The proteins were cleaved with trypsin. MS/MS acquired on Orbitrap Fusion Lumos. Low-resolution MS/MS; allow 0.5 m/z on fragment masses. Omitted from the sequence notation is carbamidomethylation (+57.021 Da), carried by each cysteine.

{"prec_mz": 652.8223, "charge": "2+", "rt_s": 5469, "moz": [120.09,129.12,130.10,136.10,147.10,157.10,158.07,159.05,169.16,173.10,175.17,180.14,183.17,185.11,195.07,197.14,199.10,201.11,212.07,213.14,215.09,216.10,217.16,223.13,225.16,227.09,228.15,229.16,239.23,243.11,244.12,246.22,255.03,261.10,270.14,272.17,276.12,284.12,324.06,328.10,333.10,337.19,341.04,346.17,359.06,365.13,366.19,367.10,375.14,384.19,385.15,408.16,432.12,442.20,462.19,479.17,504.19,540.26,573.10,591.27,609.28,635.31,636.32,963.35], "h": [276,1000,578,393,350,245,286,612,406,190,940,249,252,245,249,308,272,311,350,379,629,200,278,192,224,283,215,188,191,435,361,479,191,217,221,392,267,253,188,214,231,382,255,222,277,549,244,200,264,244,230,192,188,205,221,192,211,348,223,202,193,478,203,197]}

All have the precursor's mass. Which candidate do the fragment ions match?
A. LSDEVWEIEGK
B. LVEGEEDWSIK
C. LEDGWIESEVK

C = LEDGWIESEVK.

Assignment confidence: 99%
Peaks accounted for:
| m/z | ion |
|---|---|
| 147.10 | y1 |
| 246.22 | y2 |
| 375.14 | y3 |
| 462.19 | y4 |
| 591.27 | y5 |
| 243.11 | b2 |
| 129.12 | y1-H2O |
| 225.16 | b2-H2O |
| 215.09 | a2 |
| 159.05 | Imm-W |